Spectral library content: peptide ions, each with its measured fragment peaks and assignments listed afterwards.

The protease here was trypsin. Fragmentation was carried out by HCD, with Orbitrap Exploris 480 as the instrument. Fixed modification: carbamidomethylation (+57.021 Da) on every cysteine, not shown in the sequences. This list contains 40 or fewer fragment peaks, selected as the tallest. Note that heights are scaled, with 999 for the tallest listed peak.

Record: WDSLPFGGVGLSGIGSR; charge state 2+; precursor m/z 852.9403
130.0651	63	?
133.7413	47	?
133.8528	33	?
157.1337	30	?
159.0917	253	immonium W
173.1285	35	?
175.1190	32	y1
185.1284	29	?
217.1335	116	internal PF-CO
228.9797	38	?
245.1279	51	internal PF
285.0867	82	?
302.1128	206	b2
302.1504	27	internal PFG
319.1732	41	y3
326.1131	30	?
354.1083	114	?
359.1735	34	internal PFGG
371.1346	192	b3-H2O
372.1243	67	?
389.1452	307	b3
430.2440	29	?
456.2234	47	?
457.2093	40	?
458.2404	28	internal PFGGV
474.2364	33	?
484.2165	34	b4-H2O
489.2776	28	y5
576.3096	71	y6
602.3270	127	y13(2+)
746.4155	179	y8
845.4823	39	y9
902.5067	86	y10
959.5260	248	y11
1106.5952	140	y12
1185.6304	35	y13-H2O
1186.6233	49	y13-NH3
1203.6483	999	y13
1403.7659	44	y15
1404.7650	44	y15 iso1
Estimated confidence: 99%

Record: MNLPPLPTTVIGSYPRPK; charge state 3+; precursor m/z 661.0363
126.0550	47	?
129.1025	40	y1-H2O
136.0757	169	immonium Y
183.1490	141	internal LP-CO
195.1131	76	internal PP
200.1401	57	internal NL-CO
201.0691	177	?
211.1440	87	internal LP
218.0957	84	a2
228.1343	50	internal NL
228.9709	48	?
229.0638	159	b2-NH3
244.1656	37	y2
246.0905	903	b2
282.1445	45	?
308.1964	241	internal LPP
314.1529	57	?
359.1741	117	b3
399.2249	47	internal PTTV
497.3182	162	y4
589.3406	38	?
607.3490	61	internal PPLPTT
658.3720	201	y12(2+)
706.4153	100	?
747.4185	76	y6
748.4170	97	?
758.3751	36	?
763.4409	71	y14(2+)
802.9631	40	y15-H2O(2+)
803.4550	47	y15-NH3(2+)
804.4363	394	y7
811.9662	999	y15(2+)
819.4967	37	?
917.5203	255	y8
1016.5870	63	y9
1117.6356	53	y10
1218.6881	59	y11
1315.7352	421	y12
1428.8204	50	y13
1525.8831	69	y14
Estimated confidence: 99%

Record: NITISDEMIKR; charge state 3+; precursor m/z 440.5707
120.0808	74	?
129.1023	97	?
141.1025	107	?
143.1185	36	?
147.1134	37	?
155.1180	179	?
169.1343	45	?
175.1189	225	y1
183.1129	158	internal IS-H2O
185.1660	50	?
187.1442	999	internal IT-CO
196.1445	86	?
197.1287	40	internal IT-H2O
200.1393	763	a2
201.1236	34	internal IS
203.0664	45	internal SD
203.1203	49	?
215.1391	121	internal IT
224.1395	75	?
228.1342	93	b2
228.9794	78	?
295.1768	37	?
303.2145	78	y2
310.2130	48	?
313.1883	40	?
326.1693	50	?
329.6860	63	y5-H2O(2+)
332.1081	49	internal SDE
338.6959	61	y5(2+)
396.2078	41	y6(2+)
406.1620	40	?
416.2985	82	y3
429.2208	36	?
496.2701	72	y8(2+)
546.7906	53	y9(2+)
547.3397	112	y4
676.3814	182	y5
791.4069	139	y6
861.4253	35	?
878.4393	850	y7
Estimated confidence: 99%

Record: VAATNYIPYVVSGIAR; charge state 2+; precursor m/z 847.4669
120.0808	55	?
129.1021	46	?
136.0759	77	immonium Y
143.1180	46	a2
171.1130	122	b2
175.1192	63	y1
216.0977	56	internal TN
226.1197	27	?
240.1340	29	internal SGI-H2O
242.1500	53	b3
258.1456	26	internal SGI
278.1134	31	internal NY
287.1355	28	internal ATN
360.1939	28	internal PYV
379.1609	57	internal TNY
391.1969	29	internal NYI
422.2030	58	?
440.2122	41	b5-NH3
450.1972	33	internal ATNY
503.3027	29	?
521.2346	40	?
575.2827	42	?
602.3651	25	y6
603.2753	45	b6-NH3
620.3043	51	b6
688.3709	24	?
701.4339	25	y7
864.4905	24	y8
944.5266	25	y9-NH3
961.5468	999	y9
969.5879	31	?
1074.6315	181	y10
1083.5439	31	?
1170.5813	33	?
1227.6007	142	?
1237.6920	87	y11
1340.6840	68	?
1351.7418	72	y12
1452.7856	30	y13
1453.7874	32	y13 iso1
Estimated confidence: 99%

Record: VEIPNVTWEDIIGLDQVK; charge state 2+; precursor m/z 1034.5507
129.1019	56	y1-H2O
147.1128	82	y1
184.1083	80	internal PN-CO
201.1232	305	a2
212.1028	979	internal PN
228.9707	72	?
229.1180	999	b2
246.1811	73	y2
283.1761	107	?
311.1712	631	internal PNV
342.2035	63	b3
357.2182	65	?
374.2394	98	y3
394.2076	176	?
412.2190	225	internal PNVT
489.2660	229	y4
539.2808	104	?
580.2856	62	?
598.2928	56	?
602.3524	87	y5
652.3651	74	b6
659.3719	615	y6
727.3386	73	internal PNVTWE
772.4567	341	y7
842.3664	144	?
855.4466	61	y15-NH3(2+)
863.9534	159	y15(2+)
885.5418	174	y8
955.4532	110	?
1000.5650	264	y9
1068.5327	77	b9
1129.6085	380	y10
1315.6887	474	y11
1416.7396	658	y12
1418.7225	122	?
1515.8069	157	y13
1629.8550	101	y14
1726.9128	281	y15
1727.8922	310	?
1728.8667	103	?
Estimated confidence: 99%

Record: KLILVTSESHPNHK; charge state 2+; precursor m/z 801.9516
129.1022	667	y1-H2O
143.1179	510	?
175.1190	354	?
197.1647	307	?
199.1797	97	internal LI-CO
227.1753	169	internal LI
228.9695	186	?
242.1864	186	b2
284.1703	105	y2
327.2768	92	a3
337.2595	129	b3-H2O
355.2701	227	b3
440.3587	113	a4
464.2499	111	?
468.3570	196	b4
477.2703	89	?
478.2408	92	y4-NH3
495.2678	401	y4
520.2910	87	?
539.4280	123	a5
561.1783	94	?
567.4243	177	b5
600.3066	92	?
627.3178	182	?
644.3389	124	?
645.3288	228	?
681.3620	91	y12(2+)
689.2711	109	?
737.9052	114	y13(2+)
741.3944	474	?
757.3986	499	?
783.4132	249	?
784.4009	999	?
793.4395	104	precursor-NH3(2+)
935.4346	204	y8
1036.4794	712	y9
1108.6338	119	b10
1135.5461	468	y10
1248.6311	466	y11
1361.7092	182	y12
Estimated confidence: 99%